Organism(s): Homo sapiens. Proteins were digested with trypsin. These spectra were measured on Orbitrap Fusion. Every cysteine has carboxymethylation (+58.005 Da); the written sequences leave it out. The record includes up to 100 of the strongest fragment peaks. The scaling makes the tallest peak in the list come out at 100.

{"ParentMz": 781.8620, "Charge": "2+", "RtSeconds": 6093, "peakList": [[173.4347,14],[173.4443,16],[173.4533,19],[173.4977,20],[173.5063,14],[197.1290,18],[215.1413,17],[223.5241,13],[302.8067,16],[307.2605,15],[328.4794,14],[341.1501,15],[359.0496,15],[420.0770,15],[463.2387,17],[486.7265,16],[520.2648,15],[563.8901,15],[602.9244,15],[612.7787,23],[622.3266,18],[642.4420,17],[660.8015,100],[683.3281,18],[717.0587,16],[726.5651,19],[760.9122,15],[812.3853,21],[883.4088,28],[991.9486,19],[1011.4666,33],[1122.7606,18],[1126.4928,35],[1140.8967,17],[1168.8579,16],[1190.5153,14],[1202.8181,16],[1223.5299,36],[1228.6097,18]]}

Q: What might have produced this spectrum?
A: ELPPDQAEYCIAR
How sure: confident, 99%

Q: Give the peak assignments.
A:
660.8015	y11²⁺
1223.5299	y10
1126.4928	y9
1011.4666	y8
883.4088	y7
683.3281	y5
215.1413	a2
341.1501	int PDQ
520.2648	y4

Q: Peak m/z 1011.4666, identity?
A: The peak at m/z 1011.4666 is assigned to y8, which represents the last 8 residues (QAEYCIAR), charge 1+.

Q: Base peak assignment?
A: The peak at m/z 660.8015 belongs to y11²⁺, i.e. the last 11 residues (PPDQAEYCIAR), charge 2+.